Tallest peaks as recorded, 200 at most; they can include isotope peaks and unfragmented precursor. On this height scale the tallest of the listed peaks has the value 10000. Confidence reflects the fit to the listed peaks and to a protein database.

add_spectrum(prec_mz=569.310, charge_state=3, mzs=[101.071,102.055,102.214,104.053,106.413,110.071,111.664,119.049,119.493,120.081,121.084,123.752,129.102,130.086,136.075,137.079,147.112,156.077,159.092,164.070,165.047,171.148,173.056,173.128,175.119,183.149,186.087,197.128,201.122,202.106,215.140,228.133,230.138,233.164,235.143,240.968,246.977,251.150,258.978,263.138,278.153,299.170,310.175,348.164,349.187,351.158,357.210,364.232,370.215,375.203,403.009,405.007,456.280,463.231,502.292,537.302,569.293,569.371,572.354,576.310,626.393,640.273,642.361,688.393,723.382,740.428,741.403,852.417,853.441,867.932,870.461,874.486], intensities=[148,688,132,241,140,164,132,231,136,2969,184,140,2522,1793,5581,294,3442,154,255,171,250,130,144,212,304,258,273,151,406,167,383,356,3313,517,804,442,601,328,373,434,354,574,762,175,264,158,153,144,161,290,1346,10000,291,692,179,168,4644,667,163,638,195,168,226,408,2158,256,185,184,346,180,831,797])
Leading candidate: KLDVIGDEIFINAMK - near certain, 99%
PTMs: none
Molecular formula: C77H128N18O23S
Explained intensity: 33%
Bonds covered: 11 of 14
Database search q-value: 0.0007
Protein match: Fructose-1,6-bisphosphatase (DASC09_026100, A0AAV5QLR1)
Neutral mass: 1704.908 Da
Stretches of unproven order: K1-D3, I5-G6
Interpreted peaks:
* 102.055 = imm(E)
* 104.053 = imm(M)
* 120.081 = imm(F)
* 121.084 = imm(F) M+1
* 129.102 = y1-H2O
* 130.086 = y1-NH3
* 147.112 = y1
* 278.153 = y2
* 299.170 = internal INA
* 349.187 = y3
* 357.210 = b3
* 375.203 = internal FIN
* 456.280 = b4
* 463.231 = y4
* 576.310 = y5
* 626.393 = b6
* 723.382 = y6
* 741.403 = b7
* 853.441 = b8-NH3
* 870.461 = b8

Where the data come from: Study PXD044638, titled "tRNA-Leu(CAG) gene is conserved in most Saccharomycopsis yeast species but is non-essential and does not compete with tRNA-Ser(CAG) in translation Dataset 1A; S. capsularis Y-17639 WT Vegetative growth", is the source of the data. Sample origin: Saccharomycopsis capsularis. The study tests whether the conserved tRNA-Leu(CAG) gene in Saccharomycopsis yeasts leads to leucine translation of CUG codons, which are normally read as serine. This dataset holds proteomics of wild-type S. capsularis grown vegetatively on YPD agar, measured as whole cell lysates or pseudo-fractions. Experimental condition: strain: NRRL Y-17639; genotype: wild type; material: cells; medium: YPD agar; time: vegetative growth, 3 days. Cleavage enzyme: trypsin. The instrument was Q Exactive. Charge deconvolution was applied to those fragments whose charge was readable.